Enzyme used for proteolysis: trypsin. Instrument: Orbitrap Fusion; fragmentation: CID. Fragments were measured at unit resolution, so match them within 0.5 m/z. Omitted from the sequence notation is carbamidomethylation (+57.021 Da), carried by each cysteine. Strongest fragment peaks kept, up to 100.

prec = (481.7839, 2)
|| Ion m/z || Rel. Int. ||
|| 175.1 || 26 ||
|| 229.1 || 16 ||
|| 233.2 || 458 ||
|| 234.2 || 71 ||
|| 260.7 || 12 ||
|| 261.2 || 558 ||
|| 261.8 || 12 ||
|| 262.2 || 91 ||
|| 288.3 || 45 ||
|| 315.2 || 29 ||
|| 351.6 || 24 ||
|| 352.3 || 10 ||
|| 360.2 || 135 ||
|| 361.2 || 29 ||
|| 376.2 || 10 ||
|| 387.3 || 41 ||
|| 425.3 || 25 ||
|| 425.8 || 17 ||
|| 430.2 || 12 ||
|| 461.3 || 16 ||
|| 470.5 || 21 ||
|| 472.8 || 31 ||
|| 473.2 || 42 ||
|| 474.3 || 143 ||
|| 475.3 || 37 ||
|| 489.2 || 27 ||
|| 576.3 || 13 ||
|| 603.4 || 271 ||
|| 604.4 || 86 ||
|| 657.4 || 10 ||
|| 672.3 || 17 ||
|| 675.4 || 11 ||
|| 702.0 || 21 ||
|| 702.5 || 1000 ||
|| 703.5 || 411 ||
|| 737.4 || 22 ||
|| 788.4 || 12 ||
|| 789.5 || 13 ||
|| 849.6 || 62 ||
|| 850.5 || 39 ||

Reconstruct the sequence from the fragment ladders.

Precursor: m/z 481.7839; charge: 2+; neutral mass: 961.553 Da.

y-ion ladder, read starting at the C-terminus, from H2O plus a proton (19.018):
y1 175.1: +156.1 = R
y2 288.3: +113.2 = L/I
y3 387.3: +99.0 = V
y4 474.3: +87.0 = S
y5 603.4: +129.1 = E
y6 702.5: +99.1 = V
y7 849.6: +147.1 = F
Remainder from the last y ion to MH+: 113.0 = L/I

b-ion series, N-terminus onward, starting at 1.007 (a proton):
b2 261.2: +260.2 = a gap that fits E + M, or F + L/I, or L/I + M(+15.99), or P + Y (order open)
b3 360.2: +99.0 = V
b4 489.2: +129.0 = E
b5 576.3: +87.1 = S
b6 675.4: +99.1 = V
b7 788.4: +113.0 = L/I
Remaining mass between the last b ion and MH+ - H2O: 156.1 = R

Answer: the peptide is IFVESVLR, with calculated mass 961.560 Da. These steps cannot tell L from I.

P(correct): 99%
Annotation:
| m/z | ion |
|---|---|
| 175.1 | y1 |
| 233.2 | a2 |
| 261.2 | b2 |
| 288.3 | y2 |
| 351.6 | y6²⁺ |
| 360.2 | b3 |
| 361.2 | b3 iso1 |
| 387.3 | y3 |
| 425.3 | y7²⁺ |
| 472.8 | p-H2O²⁺ |
| 474.3 | y4 |
| 475.3 | y4 iso1 |
| 489.2 | b4 |
| 576.3 | b5 |
| 603.4 | y5 |
| 604.4 | y5 iso1 |
| 657.4 | b6-H2O |
| 675.4 | b6 |
| 702.5 | y6 |
| 703.5 | y6 iso1 |
| 788.4 | b7 |
| 849.6 | y7 |
| 850.5 | y7 iso1 |